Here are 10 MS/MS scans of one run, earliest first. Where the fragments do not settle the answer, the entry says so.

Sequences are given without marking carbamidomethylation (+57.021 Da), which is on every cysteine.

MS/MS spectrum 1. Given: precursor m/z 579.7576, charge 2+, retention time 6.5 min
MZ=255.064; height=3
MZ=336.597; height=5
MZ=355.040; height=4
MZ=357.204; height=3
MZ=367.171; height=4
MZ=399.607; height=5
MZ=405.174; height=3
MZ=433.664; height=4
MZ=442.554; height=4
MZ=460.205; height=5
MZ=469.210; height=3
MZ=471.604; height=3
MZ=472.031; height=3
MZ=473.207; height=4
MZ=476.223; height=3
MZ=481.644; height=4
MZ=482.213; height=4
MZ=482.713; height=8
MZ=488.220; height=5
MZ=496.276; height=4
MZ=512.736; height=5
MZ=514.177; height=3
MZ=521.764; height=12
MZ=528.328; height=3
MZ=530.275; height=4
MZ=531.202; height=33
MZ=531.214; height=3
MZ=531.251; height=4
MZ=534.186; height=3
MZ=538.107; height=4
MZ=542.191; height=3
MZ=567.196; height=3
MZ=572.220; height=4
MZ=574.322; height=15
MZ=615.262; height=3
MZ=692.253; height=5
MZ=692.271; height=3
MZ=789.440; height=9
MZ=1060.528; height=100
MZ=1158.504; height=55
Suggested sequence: S[Phospho]SDSKPGVSSK - uncertain, 50% / SS[Phospho]DSKPGVSSK - outside chance, 10%
Too few site-determining ions to place the modification firmly.
Fragment matches, taking the likeliest candidate:
MZ=255.064; height=3; assignment=?
MZ=336.597; height=5; assignment=?
MZ=355.040; height=4; assignment=?
MZ=357.204; height=3; assignment=?
MZ=367.171; height=4; assignment=?
MZ=399.607; height=5; assignment=?
MZ=405.174; height=3; assignment=?
MZ=433.664; height=4; assignment=?
MZ=442.554; height=4; assignment=?
MZ=460.205; height=5; assignment=?
MZ=469.210; height=3; assignment=?
MZ=471.604; height=3; assignment=?
MZ=472.031; height=3; assignment=?
MZ=473.207; height=4; assignment=?
MZ=476.223; height=3; assignment=?
MZ=481.644; height=4; assignment=?
MZ=482.213; height=4; assignment=?
MZ=482.713; height=8; assignment=?
MZ=488.220; height=5; assignment=?
MZ=496.276; height=4; assignment=?
MZ=512.736; height=5; assignment=?
MZ=514.177; height=3; assignment=?
MZ=521.764; height=12; assignment=?
MZ=528.328; height=3; assignment=?
MZ=530.275; height=4; assignment=?
MZ=531.202; height=33; assignment=?
MZ=531.214; height=3; assignment=?
MZ=531.251; height=4; assignment=?
MZ=534.186; height=3; assignment=?
MZ=538.107; height=4; assignment=?
MZ=542.191; height=3; assignment=?
MZ=567.196; height=3; assignment=?
MZ=572.220; height=4; assignment=?
MZ=574.322; height=15; assignment=y6
MZ=615.262; height=3; assignment=?
MZ=692.253; height=5; assignment=?
MZ=692.271; height=3; assignment=?
MZ=789.440; height=9; assignment=y8
MZ=1060.528; height=100; assignment=?
MZ=1158.504; height=55; assignment=parent

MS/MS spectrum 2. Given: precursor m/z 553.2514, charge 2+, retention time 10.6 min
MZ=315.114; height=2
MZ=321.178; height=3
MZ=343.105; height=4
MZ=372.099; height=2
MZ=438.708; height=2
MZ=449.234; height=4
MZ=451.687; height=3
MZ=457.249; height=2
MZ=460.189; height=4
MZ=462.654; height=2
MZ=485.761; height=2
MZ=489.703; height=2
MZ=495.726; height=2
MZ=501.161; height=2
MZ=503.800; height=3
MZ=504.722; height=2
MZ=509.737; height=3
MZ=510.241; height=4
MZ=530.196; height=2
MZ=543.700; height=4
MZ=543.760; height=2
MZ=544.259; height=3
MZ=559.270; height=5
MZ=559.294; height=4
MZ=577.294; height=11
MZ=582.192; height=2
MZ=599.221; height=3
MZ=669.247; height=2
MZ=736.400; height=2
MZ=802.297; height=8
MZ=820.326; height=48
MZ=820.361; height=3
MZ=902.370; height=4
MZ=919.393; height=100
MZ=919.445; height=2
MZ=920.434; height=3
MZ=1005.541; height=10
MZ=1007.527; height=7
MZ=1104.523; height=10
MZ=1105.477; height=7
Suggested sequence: SVVY[Phospho]QQSSK - secure, 99%
Modifications: phosphorylation on Y4
Fragment matches:
MZ=315.114; height=2; assignment=int VY[Phospho]-CO
MZ=321.178; height=3; assignment=y3
MZ=343.105; height=4; assignment=int VY[Phospho]
MZ=372.099; height=2; assignment=int Y[Phospho]Q
MZ=438.708; height=2; assignment=?
MZ=449.234; height=4; assignment=y4
MZ=451.687; height=3; assignment=y7-NH3(2+)
MZ=457.249; height=2; assignment=?
MZ=460.189; height=4; assignment=?
MZ=462.654; height=2; assignment=?
MZ=485.761; height=2; assignment=?
MZ=489.703; height=2; assignment=?
MZ=495.726; height=2; assignment=?
MZ=501.161; height=2; assignment=?
MZ=503.800; height=3; assignment=?
MZ=504.722; height=2; assignment=?
MZ=509.737; height=3; assignment=y8(2+)
MZ=510.241; height=4; assignment=y8(2+) M+1
MZ=530.196; height=2; assignment=?
MZ=543.700; height=4; assignment=?
MZ=543.760; height=2; assignment=?
MZ=544.259; height=3; assignment=?
MZ=559.270; height=5; assignment=?
MZ=559.294; height=4; assignment=?
MZ=577.294; height=11; assignment=y5
MZ=582.192; height=2; assignment=?
MZ=599.221; height=3; assignment=int VY[Phospho]QQ
MZ=669.247; height=2; assignment=?
MZ=736.400; height=2; assignment=?
MZ=802.297; height=8; assignment=?
MZ=820.326; height=48; assignment=y6
MZ=820.361; height=3; assignment=?
MZ=902.370; height=4; assignment=y7-NH3
MZ=919.393; height=100; assignment=y7
MZ=919.445; height=2; assignment=?
MZ=920.434; height=3; assignment=?
MZ=1005.541; height=10; assignment=?
MZ=1007.527; height=7; assignment=?
MZ=1104.523; height=10; assignment=?
MZ=1105.477; height=7; assignment=?

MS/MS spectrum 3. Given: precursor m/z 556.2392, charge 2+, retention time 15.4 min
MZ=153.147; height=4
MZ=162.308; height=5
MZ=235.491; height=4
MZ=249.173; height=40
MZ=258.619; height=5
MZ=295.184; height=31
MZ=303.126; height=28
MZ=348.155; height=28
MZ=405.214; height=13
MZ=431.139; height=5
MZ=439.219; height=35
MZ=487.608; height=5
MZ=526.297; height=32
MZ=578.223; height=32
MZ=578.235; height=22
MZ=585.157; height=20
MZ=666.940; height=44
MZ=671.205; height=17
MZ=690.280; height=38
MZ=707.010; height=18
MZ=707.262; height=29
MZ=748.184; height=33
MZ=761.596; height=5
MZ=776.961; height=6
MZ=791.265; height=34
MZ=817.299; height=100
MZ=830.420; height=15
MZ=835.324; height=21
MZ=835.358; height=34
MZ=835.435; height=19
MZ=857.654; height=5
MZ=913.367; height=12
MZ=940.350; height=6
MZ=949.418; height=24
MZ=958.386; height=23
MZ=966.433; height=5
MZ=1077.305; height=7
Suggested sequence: YLQETY[Phospho]SK - favoured, 80% / YLQETYS[Phospho]K - outside chance, 10%
Too few site-determining ions to place the modification firmly.
Fragment matches, taking the likeliest candidate:
MZ=153.147; height=4; assignment=?
MZ=162.308; height=5; assignment=?
MZ=235.491; height=4; assignment=?
MZ=249.173; height=40; assignment=?
MZ=258.619; height=5; assignment=?
MZ=295.184; height=31; assignment=?
MZ=303.126; height=28; assignment=?
MZ=348.155; height=28; assignment=?
MZ=405.214; height=13; assignment=b3
MZ=431.139; height=5; assignment=?
MZ=439.219; height=35; assignment=?
MZ=487.608; height=5; assignment=?
MZ=526.297; height=32; assignment=?
MZ=578.223; height=32; assignment=y4
MZ=578.235; height=22; assignment=?
MZ=585.157; height=20; assignment=?
MZ=666.940; height=44; assignment=?
MZ=671.205; height=17; assignment=?
MZ=690.280; height=38; assignment=?
MZ=707.010; height=18; assignment=?
MZ=707.262; height=29; assignment=y5
MZ=748.184; height=33; assignment=?
MZ=761.596; height=5; assignment=?
MZ=776.961; height=6; assignment=?
MZ=791.265; height=34; assignment=?
MZ=817.299; height=100; assignment=y6-H2O
MZ=830.420; height=15; assignment=?
MZ=835.324; height=21; assignment=y6
MZ=835.358; height=34; assignment=?
MZ=835.435; height=19; assignment=?
MZ=857.654; height=5; assignment=?
MZ=913.367; height=12; assignment=?
MZ=940.350; height=6; assignment=?
MZ=949.418; height=24; assignment=?
MZ=958.386; height=23; assignment=?
MZ=966.433; height=5; assignment=?
MZ=1077.305; height=7; assignment=?

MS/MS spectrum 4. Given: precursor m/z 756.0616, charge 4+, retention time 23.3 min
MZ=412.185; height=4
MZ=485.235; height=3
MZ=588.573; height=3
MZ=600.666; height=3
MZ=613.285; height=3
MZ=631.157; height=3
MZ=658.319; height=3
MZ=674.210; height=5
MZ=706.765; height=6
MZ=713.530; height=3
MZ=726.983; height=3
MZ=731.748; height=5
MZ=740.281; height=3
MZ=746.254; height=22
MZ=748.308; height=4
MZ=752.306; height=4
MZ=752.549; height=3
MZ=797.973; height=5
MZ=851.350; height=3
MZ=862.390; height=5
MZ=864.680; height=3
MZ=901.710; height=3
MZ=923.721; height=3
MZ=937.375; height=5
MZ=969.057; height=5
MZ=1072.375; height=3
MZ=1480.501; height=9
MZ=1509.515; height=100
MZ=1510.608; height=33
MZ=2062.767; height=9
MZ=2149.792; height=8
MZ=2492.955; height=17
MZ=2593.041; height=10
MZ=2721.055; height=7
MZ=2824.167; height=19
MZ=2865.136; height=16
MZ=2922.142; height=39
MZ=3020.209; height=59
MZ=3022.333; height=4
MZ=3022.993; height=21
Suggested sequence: VGGSEVTELSGSGHDSSY[Phospho]YDDRSDHER - uncertain, 45% / VGGSEVTELSGSGHDSSYY[Phospho]DDRSDHER - uncertain, 40%
Too few site-determining ions to place the modification firmly.
Fragment matches, taking the likeliest candidate:
MZ=412.185; height=4; assignment=b5-H2O
MZ=485.235; height=3; assignment=?
MZ=588.573; height=3; assignment=?
MZ=600.666; height=3; assignment=?
MZ=613.285; height=3; assignment=?
MZ=631.157; height=3; assignment=?
MZ=658.319; height=3; assignment=?
MZ=674.210; height=5; assignment=?
MZ=706.765; height=6; assignment=?
MZ=713.530; height=3; assignment=?
MZ=726.983; height=3; assignment=?
MZ=731.748; height=5; assignment=?
MZ=740.281; height=3; assignment=?
MZ=746.254; height=22; assignment=?
MZ=748.308; height=4; assignment=?
MZ=752.306; height=4; assignment=?
MZ=752.549; height=3; assignment=?
MZ=797.973; height=5; assignment=y20(3+)
MZ=851.350; height=3; assignment=?
MZ=862.390; height=5; assignment=?
MZ=864.680; height=3; assignment=y22(3+)
MZ=901.710; height=3; assignment=?
MZ=923.721; height=3; assignment=?
MZ=937.375; height=5; assignment=?
MZ=969.057; height=5; assignment=?
MZ=1072.375; height=3; assignment=?
MZ=1480.501; height=9; assignment=?
MZ=1509.515; height=100; assignment=?
MZ=1510.608; height=33; assignment=?
MZ=2062.767; height=9; assignment=y17
MZ=2149.792; height=8; assignment=y18
MZ=2492.955; height=17; assignment=y21
MZ=2593.041; height=10; assignment=?
MZ=2721.055; height=7; assignment=y23
MZ=2824.167; height=19; assignment=?
MZ=2865.136; height=16; assignment=y25
MZ=2922.142; height=39; assignment=y26
MZ=3020.209; height=59; assignment=?
MZ=3022.333; height=4; assignment=?
MZ=3022.993; height=21; assignment=?

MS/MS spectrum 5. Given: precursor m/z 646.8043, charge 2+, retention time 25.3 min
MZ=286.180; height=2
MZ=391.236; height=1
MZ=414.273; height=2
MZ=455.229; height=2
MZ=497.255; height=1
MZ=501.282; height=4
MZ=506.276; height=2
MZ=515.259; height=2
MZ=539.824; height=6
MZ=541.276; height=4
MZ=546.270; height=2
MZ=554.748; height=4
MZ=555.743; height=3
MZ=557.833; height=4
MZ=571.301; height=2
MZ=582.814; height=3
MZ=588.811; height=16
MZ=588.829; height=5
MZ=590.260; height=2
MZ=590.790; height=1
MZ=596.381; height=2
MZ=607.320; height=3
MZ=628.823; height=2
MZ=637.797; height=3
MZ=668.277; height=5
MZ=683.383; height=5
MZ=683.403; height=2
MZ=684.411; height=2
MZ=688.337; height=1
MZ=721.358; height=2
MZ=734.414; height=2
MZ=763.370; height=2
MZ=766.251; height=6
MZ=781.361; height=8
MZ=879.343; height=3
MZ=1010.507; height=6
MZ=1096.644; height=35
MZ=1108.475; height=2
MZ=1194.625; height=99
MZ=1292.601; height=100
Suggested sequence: LATKLS[Phospho]SS[Phospho]LGR - uncertain, 55% / LATKLS[Phospho]S[Phospho]SLGR - uncertain, 40%
Too few site-determining ions to place the modification firmly.
Fragment matches, taking the likeliest candidate:
MZ=286.180; height=2; assignment=b3
MZ=391.236; height=1; assignment=?
MZ=414.273; height=2; assignment=b4
MZ=455.229; height=2; assignment=y8-H3PO4(2+)
MZ=497.255; height=1; assignment=?
MZ=501.282; height=4; assignment=y5-H3PO4
MZ=506.276; height=2; assignment=?
MZ=515.259; height=2; assignment=?
MZ=539.824; height=6; assignment=?
MZ=541.276; height=4; assignment=y10-H3PO4(2+)
MZ=546.270; height=2; assignment=?
MZ=554.748; height=4; assignment=y9(2+)
MZ=555.743; height=3; assignment=?
MZ=557.833; height=4; assignment=?
MZ=571.301; height=2; assignment=?
MZ=582.814; height=3; assignment=?
MZ=588.811; height=16; assignment=?
MZ=588.829; height=5; assignment=?
MZ=590.260; height=2; assignment=y10(2+)
MZ=590.790; height=1; assignment=?
MZ=596.381; height=2; assignment=b6-H3PO4
MZ=607.320; height=3; assignment=?
MZ=628.823; height=2; assignment=?
MZ=637.797; height=3; assignment=parent-H2O(2+)
MZ=668.277; height=5; assignment=y6-H3PO4
MZ=683.383; height=5; assignment=?
MZ=683.403; height=2; assignment=b7-H3PO4
MZ=684.411; height=2; assignment=?
MZ=688.337; height=1; assignment=?
MZ=721.358; height=2; assignment=?
MZ=734.414; height=2; assignment=?
MZ=763.370; height=2; assignment=b7-H2O
MZ=766.251; height=6; assignment=y6
MZ=781.361; height=8; assignment=y7-H3PO4
MZ=879.343; height=3; assignment=y7
MZ=1010.507; height=6; assignment=y9-H3PO4
MZ=1096.644; height=35; assignment=?
MZ=1108.475; height=2; assignment=y9
MZ=1194.625; height=99; assignment=?
MZ=1292.601; height=100; assignment=parent

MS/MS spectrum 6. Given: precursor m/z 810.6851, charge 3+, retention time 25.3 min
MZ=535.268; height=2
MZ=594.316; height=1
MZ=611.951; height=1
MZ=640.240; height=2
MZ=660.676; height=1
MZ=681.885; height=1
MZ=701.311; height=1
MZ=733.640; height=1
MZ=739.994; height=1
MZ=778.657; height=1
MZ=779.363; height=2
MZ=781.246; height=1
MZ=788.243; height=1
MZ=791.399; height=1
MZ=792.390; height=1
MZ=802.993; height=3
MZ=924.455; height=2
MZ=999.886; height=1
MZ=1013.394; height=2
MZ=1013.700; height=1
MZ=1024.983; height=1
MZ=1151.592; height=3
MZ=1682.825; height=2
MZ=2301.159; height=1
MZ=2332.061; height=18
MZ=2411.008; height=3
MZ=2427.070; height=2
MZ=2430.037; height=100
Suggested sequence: SQSSDY[Phospho]TGHVHPGTYTNTLER - outside chance, 30% / S[Phospho]QSSDYTGHVHPGTYTNTLER - outside chance, 15% / SQSS[Phospho]DYTGHVHPGTYTNTLER - outside chance, 10% / SQS[Phospho]SDYTGHVHPGTYTNTLER - outside chance, 5%
Too few site-determining ions to place the modification firmly.
Fragment matches, taking the likeliest candidate:
MZ=535.268; height=2; assignment=?
MZ=594.316; height=1; assignment=?
MZ=611.951; height=1; assignment=?
MZ=640.240; height=2; assignment=b11(2+)
MZ=660.676; height=1; assignment=?
MZ=681.885; height=1; assignment=?
MZ=701.311; height=1; assignment=?
MZ=733.640; height=1; assignment=?
MZ=739.994; height=1; assignment=?
MZ=778.657; height=1; assignment=?
MZ=779.363; height=2; assignment=?
MZ=781.246; height=1; assignment=?
MZ=788.243; height=1; assignment=?
MZ=791.399; height=1; assignment=y14(2+)
MZ=792.390; height=1; assignment=?
MZ=802.993; height=3; assignment=?
MZ=924.455; height=2; assignment=?
MZ=999.886; height=1; assignment=?
MZ=1013.394; height=2; assignment=?
MZ=1013.700; height=1; assignment=?
MZ=1024.983; height=1; assignment=?
MZ=1151.592; height=3; assignment=y10
MZ=1682.825; height=2; assignment=y15
MZ=2301.159; height=1; assignment=?
MZ=2332.061; height=18; assignment=?
MZ=2411.008; height=3; assignment=?
MZ=2427.070; height=2; assignment=?
MZ=2430.037; height=100; assignment=parent

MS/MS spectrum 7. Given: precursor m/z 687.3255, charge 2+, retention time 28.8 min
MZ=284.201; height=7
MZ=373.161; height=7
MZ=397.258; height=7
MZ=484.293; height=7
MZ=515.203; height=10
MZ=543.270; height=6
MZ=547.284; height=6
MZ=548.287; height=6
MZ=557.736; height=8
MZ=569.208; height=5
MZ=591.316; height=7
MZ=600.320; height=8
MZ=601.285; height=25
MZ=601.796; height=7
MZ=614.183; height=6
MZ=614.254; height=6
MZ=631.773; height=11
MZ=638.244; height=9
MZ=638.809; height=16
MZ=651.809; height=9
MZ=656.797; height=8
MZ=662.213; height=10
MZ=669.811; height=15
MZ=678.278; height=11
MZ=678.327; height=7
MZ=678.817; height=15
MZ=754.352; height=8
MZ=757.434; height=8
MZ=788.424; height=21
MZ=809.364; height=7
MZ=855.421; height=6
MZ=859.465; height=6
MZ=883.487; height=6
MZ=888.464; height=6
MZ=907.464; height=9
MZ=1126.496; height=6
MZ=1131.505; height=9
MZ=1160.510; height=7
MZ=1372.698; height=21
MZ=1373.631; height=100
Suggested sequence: ATVY[Phospho]AQLVESGR - probable, 90%
Modifications: phosphorylation on Y4
Fragment matches:
MZ=284.201; height=7; assignment=?
MZ=373.161; height=7; assignment=?
MZ=397.258; height=7; assignment=?
MZ=484.293; height=7; assignment=?
MZ=515.203; height=10; assignment=?
MZ=543.270; height=6; assignment=?
MZ=547.284; height=6; assignment=y5
MZ=548.287; height=6; assignment=?
MZ=557.736; height=8; assignment=?
MZ=569.208; height=5; assignment=?
MZ=591.316; height=7; assignment=?
MZ=600.320; height=8; assignment=?
MZ=601.285; height=25; assignment=y10(2+)
MZ=601.796; height=7; assignment=?
MZ=614.183; height=6; assignment=?
MZ=614.254; height=6; assignment=?
MZ=631.773; height=11; assignment=?
MZ=638.244; height=9; assignment=?
MZ=638.809; height=16; assignment=?
MZ=651.809; height=9; assignment=y11(2+)
MZ=656.797; height=8; assignment=?
MZ=662.213; height=10; assignment=?
MZ=669.811; height=15; assignment=?
MZ=678.278; height=11; assignment=?
MZ=678.327; height=7; assignment=parent-H2O(2+)
MZ=678.817; height=15; assignment=parent-NH3(2+)
MZ=754.352; height=8; assignment=?
MZ=757.434; height=8; assignment=?
MZ=788.424; height=21; assignment=y7
MZ=809.364; height=7; assignment=b7-H2O
MZ=855.421; height=6; assignment=?
MZ=859.465; height=6; assignment=y8
MZ=883.487; height=6; assignment=?
MZ=888.464; height=6; assignment=?
MZ=907.464; height=9; assignment=?
MZ=1126.496; height=6; assignment=?
MZ=1131.505; height=9; assignment=?
MZ=1160.510; height=7; assignment=?
MZ=1372.698; height=21; assignment=?
MZ=1373.631; height=100; assignment=?

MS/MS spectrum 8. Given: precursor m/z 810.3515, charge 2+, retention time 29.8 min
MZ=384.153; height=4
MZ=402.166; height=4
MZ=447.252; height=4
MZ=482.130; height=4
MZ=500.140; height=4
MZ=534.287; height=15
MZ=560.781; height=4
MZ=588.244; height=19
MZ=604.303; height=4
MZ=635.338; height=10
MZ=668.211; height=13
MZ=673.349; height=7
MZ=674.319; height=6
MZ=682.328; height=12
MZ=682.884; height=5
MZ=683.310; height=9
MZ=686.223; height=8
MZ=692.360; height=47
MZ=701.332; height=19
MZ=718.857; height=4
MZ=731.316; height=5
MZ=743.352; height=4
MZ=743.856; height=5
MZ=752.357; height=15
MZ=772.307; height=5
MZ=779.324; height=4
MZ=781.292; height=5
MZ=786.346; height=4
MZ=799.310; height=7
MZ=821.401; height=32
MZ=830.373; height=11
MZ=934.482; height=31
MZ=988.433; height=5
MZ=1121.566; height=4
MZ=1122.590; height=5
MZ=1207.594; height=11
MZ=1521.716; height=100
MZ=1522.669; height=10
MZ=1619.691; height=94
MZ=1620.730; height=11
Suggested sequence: SAS[Phospho]SSWLEGTSTQAK - uncertain, 50% / SASS[Phospho]SWLEGTSTQAK - uncertain, 45%
Too few site-determining ions to place the modification firmly.
Fragment matches, taking the likeliest candidate:
MZ=384.153; height=4; assignment=?
MZ=402.166; height=4; assignment=b5-H3PO4
MZ=447.252; height=4; assignment=y4
MZ=482.130; height=4; assignment=b5-H2O
MZ=500.140; height=4; assignment=b5
MZ=534.287; height=15; assignment=y5
MZ=560.781; height=4; assignment=y10(2+)
MZ=588.244; height=19; assignment=b6-H3PO4
MZ=604.303; height=4; assignment=y11(2+)
MZ=635.338; height=10; assignment=y6
MZ=668.211; height=13; assignment=b6-H2O
MZ=673.349; height=7; assignment=?
MZ=674.319; height=6; assignment=?
MZ=682.328; height=12; assignment=y13-H3PO4(2+)
MZ=682.884; height=5; assignment=?
MZ=683.310; height=9; assignment=?
MZ=686.223; height=8; assignment=b6
MZ=692.360; height=47; assignment=y7
MZ=701.332; height=19; assignment=b7-H3PO4
MZ=718.857; height=4; assignment=?
MZ=731.316; height=5; assignment=y13(2+)
MZ=743.352; height=4; assignment=?
MZ=743.856; height=5; assignment=?
MZ=752.357; height=15; assignment=?
MZ=772.307; height=5; assignment=?
MZ=779.324; height=4; assignment=?
MZ=781.292; height=5; assignment=b7-H2O
MZ=786.346; height=4; assignment=?
MZ=799.310; height=7; assignment=b7
MZ=821.401; height=32; assignment=y8
MZ=830.373; height=11; assignment=b8-H3PO4
MZ=934.482; height=31; assignment=y9
MZ=988.433; height=5; assignment=b10-H3PO4
MZ=1121.566; height=4; assignment=?
MZ=1122.590; height=5; assignment=?
MZ=1207.594; height=11; assignment=y11
MZ=1521.716; height=100; assignment=?
MZ=1522.669; height=10; assignment=?
MZ=1619.691; height=94; assignment=parent
MZ=1620.730; height=11; assignment=?

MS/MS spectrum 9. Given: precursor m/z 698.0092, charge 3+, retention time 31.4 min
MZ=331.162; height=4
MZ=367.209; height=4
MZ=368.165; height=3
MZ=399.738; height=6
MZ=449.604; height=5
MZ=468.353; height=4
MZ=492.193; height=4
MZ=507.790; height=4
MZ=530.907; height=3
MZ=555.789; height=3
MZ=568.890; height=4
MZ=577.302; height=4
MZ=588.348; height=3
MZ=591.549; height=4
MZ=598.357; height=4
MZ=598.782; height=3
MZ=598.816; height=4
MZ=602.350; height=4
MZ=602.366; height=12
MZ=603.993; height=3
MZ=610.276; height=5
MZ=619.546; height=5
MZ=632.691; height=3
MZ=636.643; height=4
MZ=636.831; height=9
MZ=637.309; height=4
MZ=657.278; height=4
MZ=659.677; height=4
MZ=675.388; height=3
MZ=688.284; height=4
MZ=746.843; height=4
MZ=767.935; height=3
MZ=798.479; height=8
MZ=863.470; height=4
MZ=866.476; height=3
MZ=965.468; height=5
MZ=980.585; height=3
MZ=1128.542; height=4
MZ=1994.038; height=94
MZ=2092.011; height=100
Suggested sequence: S[Phospho]PSGPVKSPPLS[Phospho]PVGTTPVK - uncertain, 60% / SPSGPVKS[Phospho]PPLS[Phospho]PVGTTPVK - outside chance, 20% / SPS[Phospho]GPVKSPPLS[Phospho]PVGTTPVK - outside chance, 10%
Too few site-determining ions to place the modification firmly.
Fragment matches, taking the likeliest candidate:
MZ=331.162; height=4; assignment=?
MZ=367.209; height=4; assignment=?
MZ=368.165; height=3; assignment=?
MZ=399.738; height=6; assignment=y8(2+)
MZ=449.604; height=5; assignment=?
MZ=468.353; height=4; assignment=?
MZ=492.193; height=4; assignment=?
MZ=507.790; height=4; assignment=?
MZ=530.907; height=3; assignment=?
MZ=555.789; height=3; assignment=?
MZ=568.890; height=4; assignment=?
MZ=577.302; height=4; assignment=?
MZ=588.348; height=3; assignment=?
MZ=591.549; height=4; assignment=?
MZ=598.357; height=4; assignment=?
MZ=598.782; height=3; assignment=b12-H3PO4(2+)
MZ=598.816; height=4; assignment=?
MZ=602.350; height=4; assignment=y6
MZ=602.366; height=12; assignment=?
MZ=603.993; height=3; assignment=?
MZ=610.276; height=5; assignment=?
MZ=619.546; height=5; assignment=?
MZ=632.691; height=3; assignment=?
MZ=636.643; height=4; assignment=?
MZ=636.831; height=9; assignment=y12(2+)
MZ=637.309; height=4; assignment=?
MZ=657.278; height=4; assignment=?
MZ=659.677; height=4; assignment=?
MZ=675.388; height=3; assignment=?
MZ=688.284; height=4; assignment=?
MZ=746.843; height=4; assignment=?
MZ=767.935; height=3; assignment=?
MZ=798.479; height=8; assignment=y8
MZ=863.470; height=4; assignment=?
MZ=866.476; height=3; assignment=?
MZ=965.468; height=5; assignment=y9
MZ=980.585; height=3; assignment=y10-H3PO4
MZ=1128.542; height=4; assignment=?
MZ=1994.038; height=94; assignment=?
MZ=2092.011; height=100; assignment=parent

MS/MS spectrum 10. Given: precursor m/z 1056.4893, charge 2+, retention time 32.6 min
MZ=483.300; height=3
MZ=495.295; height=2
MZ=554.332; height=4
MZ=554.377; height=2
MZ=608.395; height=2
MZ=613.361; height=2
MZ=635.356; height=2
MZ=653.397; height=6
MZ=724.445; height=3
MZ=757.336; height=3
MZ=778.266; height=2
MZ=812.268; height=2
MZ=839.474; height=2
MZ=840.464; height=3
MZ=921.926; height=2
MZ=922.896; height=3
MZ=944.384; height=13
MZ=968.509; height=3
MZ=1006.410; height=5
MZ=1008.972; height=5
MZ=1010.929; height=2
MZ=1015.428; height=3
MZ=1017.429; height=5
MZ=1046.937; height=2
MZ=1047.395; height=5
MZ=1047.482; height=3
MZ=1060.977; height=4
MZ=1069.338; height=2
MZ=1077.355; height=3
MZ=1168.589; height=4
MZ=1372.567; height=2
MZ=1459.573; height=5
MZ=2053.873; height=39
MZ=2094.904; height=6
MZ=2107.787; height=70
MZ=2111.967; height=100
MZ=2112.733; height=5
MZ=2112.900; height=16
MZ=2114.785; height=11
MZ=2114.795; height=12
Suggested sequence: VAVQAIAADEEAPDYGS[Phospho]GIR - favoured, 75% / VAVQAIAADEEAPDY[Phospho]GSGIR - outside chance, 15%
Too few site-determining ions to place the modification firmly.
Fragment matches, taking the likeliest candidate:
MZ=483.300; height=3; assignment=?
MZ=495.295; height=2; assignment=?
MZ=554.332; height=4; assignment=?
MZ=554.377; height=2; assignment=?
MZ=608.395; height=2; assignment=?
MZ=613.361; height=2; assignment=?
MZ=635.356; height=2; assignment=?
MZ=653.397; height=6; assignment=b7
MZ=724.445; height=3; assignment=b8
MZ=757.336; height=3; assignment=?
MZ=778.266; height=2; assignment=?
MZ=812.268; height=2; assignment=?
MZ=839.474; height=2; assignment=b9
MZ=840.464; height=3; assignment=?
MZ=921.926; height=2; assignment=?
MZ=922.896; height=3; assignment=?
MZ=944.384; height=13; assignment=y8
MZ=968.509; height=3; assignment=b10
MZ=1006.410; height=5; assignment=?
MZ=1008.972; height=5; assignment=?
MZ=1010.929; height=2; assignment=?
MZ=1015.428; height=3; assignment=y9
MZ=1017.429; height=5; assignment=?
MZ=1046.937; height=2; assignment=?
MZ=1047.395; height=5; assignment=?
MZ=1047.482; height=3; assignment=parent-H2O(2+)
MZ=1060.977; height=4; assignment=?
MZ=1069.338; height=2; assignment=?
MZ=1077.355; height=3; assignment=?
MZ=1168.589; height=4; assignment=b12
MZ=1372.567; height=2; assignment=?
MZ=1459.573; height=5; assignment=y13
MZ=2053.873; height=39; assignment=?
MZ=2094.904; height=6; assignment=?
MZ=2107.787; height=70; assignment=?
MZ=2111.967; height=100; assignment=parent
MZ=2112.733; height=5; assignment=?
MZ=2112.900; height=16; assignment=?
MZ=2114.785; height=11; assignment=?
MZ=2114.795; height=12; assignment=?

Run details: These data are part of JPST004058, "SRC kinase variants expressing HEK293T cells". Sample from Homo sapiens. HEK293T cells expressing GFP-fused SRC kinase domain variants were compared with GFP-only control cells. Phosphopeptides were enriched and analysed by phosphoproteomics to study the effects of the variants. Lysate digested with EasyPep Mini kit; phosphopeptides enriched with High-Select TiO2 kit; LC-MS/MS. Sample conditions: strain: HEK293T; material: cell lysate; extract: TiO2 phosphopeptide enrichment. Protease for the digest: trypsin.